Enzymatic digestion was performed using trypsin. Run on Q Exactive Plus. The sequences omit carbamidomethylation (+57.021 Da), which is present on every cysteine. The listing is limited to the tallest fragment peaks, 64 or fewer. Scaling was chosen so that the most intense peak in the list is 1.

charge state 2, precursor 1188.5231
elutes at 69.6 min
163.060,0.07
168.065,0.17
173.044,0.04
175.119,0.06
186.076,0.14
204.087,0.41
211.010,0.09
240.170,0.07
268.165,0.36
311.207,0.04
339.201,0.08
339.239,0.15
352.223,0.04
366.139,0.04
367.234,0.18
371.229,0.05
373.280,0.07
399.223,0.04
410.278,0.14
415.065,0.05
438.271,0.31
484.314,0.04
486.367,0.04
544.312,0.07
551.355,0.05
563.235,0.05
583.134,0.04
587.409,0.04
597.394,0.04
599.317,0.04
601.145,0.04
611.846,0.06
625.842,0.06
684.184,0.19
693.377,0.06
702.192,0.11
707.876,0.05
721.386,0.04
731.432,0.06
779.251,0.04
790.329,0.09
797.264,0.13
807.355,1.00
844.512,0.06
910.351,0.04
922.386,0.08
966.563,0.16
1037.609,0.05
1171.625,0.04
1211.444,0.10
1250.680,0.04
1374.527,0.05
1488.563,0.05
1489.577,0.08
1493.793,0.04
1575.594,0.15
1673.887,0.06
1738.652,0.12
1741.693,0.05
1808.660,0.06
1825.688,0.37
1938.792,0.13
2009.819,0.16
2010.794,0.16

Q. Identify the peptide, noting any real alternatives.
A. PGLVAISYSNYCEDPFCNNR (0.99)

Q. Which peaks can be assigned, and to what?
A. {"175.119": "y1", "563.235": "y4", "807.355": "y6", "922.386": "y7", "1374.527": "y10", "1488.563": "y11", "1575.594": "y12", "1738.652": "y13", "1825.688": "y14", "2009.819": "y16", "268.165": "b3", "367.234": "b4", "438.271": "b5", "551.355": "b6", "790.329": "y6-NH3", "1808.660": "y14-NH3", "240.170": "a3", "339.239": "a4", "410.278": "a5", "371.229": "VAIS internal", "1489.577": "y11+i"}

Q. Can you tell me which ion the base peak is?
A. The ion observed at m/z 807.355 is y6. It represents the last 6 residues (PFCNNR), charge 1+.

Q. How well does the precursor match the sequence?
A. Calculation gives m/z 1188.5228, hence an error of +0.2 ppm.

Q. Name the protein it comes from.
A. Fibronectin type-II domain-containing protein (JEQ12_005380, A0A836CX51), residues 467 to 486 (shared; other genes: 1).